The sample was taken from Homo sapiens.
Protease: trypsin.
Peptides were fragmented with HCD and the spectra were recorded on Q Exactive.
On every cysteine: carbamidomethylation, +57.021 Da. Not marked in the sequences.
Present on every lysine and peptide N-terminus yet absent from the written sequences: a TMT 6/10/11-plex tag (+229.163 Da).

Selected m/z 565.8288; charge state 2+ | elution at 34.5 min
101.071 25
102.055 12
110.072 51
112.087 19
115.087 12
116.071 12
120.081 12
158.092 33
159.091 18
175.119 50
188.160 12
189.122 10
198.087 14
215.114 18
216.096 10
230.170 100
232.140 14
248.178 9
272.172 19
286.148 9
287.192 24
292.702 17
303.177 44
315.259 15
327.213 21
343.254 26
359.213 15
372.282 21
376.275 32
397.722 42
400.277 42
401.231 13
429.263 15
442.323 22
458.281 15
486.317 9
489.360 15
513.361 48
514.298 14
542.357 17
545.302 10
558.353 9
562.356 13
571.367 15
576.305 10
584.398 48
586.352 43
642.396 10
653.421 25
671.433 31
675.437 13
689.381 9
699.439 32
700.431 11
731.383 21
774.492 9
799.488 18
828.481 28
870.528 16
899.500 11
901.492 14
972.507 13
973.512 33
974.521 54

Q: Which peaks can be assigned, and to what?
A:
102.055,Imm-E
112.087,Imm-R-NH3
158.092,y1-NH3
159.091,Imm-W
175.119,y1
215.114,y2-NH3
230.170,intact tag
232.140,y2
286.148,y3-NH3
287.192,b1
303.177,y3
372.282,a2
400.277,b2
545.302,y5
586.352,b3
699.439,b4
731.383,y6
828.481,b5

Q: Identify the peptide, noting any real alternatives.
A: GIWLEAGR (99%)

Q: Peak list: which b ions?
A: b1, b2, b3, b4 and b5.

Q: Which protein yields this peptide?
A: Talin-2 (TLN2, Q9Y4G6), residues 61 to 68.

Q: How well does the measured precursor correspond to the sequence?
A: The calculated m/z equals 565.8296; accordingly, the error equals -1.4 ppm.

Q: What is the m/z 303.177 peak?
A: Assignment for m/z 303.177: y3, i.e. the last 3 residues (AGR), charge 1+.